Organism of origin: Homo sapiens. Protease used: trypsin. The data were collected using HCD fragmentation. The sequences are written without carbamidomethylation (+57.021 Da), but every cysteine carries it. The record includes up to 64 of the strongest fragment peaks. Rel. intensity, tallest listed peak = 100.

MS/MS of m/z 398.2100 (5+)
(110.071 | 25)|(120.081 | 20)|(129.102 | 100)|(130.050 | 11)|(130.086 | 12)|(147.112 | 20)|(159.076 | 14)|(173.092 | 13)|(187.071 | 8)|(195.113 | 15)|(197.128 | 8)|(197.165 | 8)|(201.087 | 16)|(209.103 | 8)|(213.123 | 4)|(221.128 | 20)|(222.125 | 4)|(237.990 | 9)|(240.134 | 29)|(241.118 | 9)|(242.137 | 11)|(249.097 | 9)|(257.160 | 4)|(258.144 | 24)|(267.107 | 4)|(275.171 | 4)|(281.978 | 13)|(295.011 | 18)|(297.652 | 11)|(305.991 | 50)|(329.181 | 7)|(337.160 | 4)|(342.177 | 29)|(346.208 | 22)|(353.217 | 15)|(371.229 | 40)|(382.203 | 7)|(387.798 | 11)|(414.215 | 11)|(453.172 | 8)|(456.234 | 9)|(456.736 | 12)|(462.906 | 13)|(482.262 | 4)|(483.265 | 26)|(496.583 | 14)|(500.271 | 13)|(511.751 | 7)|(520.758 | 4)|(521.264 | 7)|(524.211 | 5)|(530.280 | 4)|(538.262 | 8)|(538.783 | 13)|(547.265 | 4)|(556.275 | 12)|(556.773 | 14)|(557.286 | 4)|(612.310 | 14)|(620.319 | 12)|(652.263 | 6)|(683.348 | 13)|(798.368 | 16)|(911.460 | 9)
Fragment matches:
ion	m/z
y1	147.112
y2	275.171
y3	346.208
y4	483.265
y4 2+	242.137
y5	612.310
y6	683.348
y6 2+	342.177
y7	798.368
y8	911.460
y8 2+	456.234
y9 2+	520.758
y10 2+	556.275
y11 2+	620.319
y12 3+	462.906
y13 3+	496.583
b2	258.144
b3	371.229
b4	500.271
b9 2+	538.783
y1-H2O	129.102
y1-NH3	130.086
y2-H2O	257.160
y3-NH3	329.181
y5-H2O 2+	297.652
y9-H2O 2+	511.751
y10-H2O 2+	547.265
b2-H2O	240.134
b2-NH3	241.118
b3-H2O	353.217
b4-H2O	482.262
int(DA-CO)	159.076
int(AE-CO)	173.092
int(DA)	187.071
int(AE)	201.087
int(HA)	209.103
int(EH-H2O)	249.097
int(EH)	267.107
int(HAQ)	337.160
int(DAEH)	453.172
immonium H	110.071
immonium F	120.081
y10 2+ 13C	556.773
Leading candidate: KELETFKAELDAEHAQK
Probability: 0.99
Calculated mass: 1986.0058 Da
From protein: Dysbindin (DTNBP1, Q96EV8)
Precursor neutral mass: 1986.014 Da
Stretches of unproven order: K1-E2